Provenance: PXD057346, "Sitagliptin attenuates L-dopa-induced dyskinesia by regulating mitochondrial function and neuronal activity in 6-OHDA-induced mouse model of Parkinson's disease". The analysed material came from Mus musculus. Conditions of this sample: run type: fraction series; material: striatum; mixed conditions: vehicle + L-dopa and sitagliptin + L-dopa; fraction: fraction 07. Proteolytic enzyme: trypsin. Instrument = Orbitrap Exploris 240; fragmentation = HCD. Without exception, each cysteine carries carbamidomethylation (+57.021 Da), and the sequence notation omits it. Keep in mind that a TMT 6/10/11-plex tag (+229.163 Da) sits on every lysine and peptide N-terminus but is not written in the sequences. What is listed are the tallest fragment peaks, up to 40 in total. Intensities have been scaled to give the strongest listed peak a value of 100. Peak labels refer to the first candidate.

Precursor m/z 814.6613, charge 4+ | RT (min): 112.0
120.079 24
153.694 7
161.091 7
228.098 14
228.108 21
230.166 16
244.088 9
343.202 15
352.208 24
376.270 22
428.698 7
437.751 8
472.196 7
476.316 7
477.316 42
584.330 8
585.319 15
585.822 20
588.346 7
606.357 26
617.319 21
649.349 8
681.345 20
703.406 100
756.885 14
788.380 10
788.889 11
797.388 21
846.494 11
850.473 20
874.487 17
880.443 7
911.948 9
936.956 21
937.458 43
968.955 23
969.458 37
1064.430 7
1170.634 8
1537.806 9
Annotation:
- 376.270: y1+ +K
- 477.316: y2+ +T
- 606.357: y3+ +E
- 703.406: y4+ +P
- 352.208: y4++
- 850.473: y5+ +F
- 874.487: b5+
- 437.751: b5++
- 617.319: b8++ +PFD
- 681.345: b9++ +Q
- 797.388: b11++ +MT
- 968.955: b14++ +IDD
- 588.346: y3-H2O+
- 343.202: y4-H2O++
- 584.330: b3-CH4SO+
- 788.380: b11-H2O++
- 846.494: a5+
- 244.088: int(DQ)
- 472.196: int(DLNE)
- 120.079: imm F
- 230.166: cleaved tag
- 969.458: b14++ M+1
Candidate peptides:
1. M[Oxidation]RN[Deamidated]IIPFDQMTIDDLNEIFPETK	85%
Chemical formula: C139[13C]8H233N31[15N]2O45S2; Monoisotopic mass: 3254.6609 Da; Protein match: ATP synthase peripheral stalk subunit d, mitochondrial (Atp5pd, Q9DCX2); Protein positions: 122-144; Organism: Mus musculus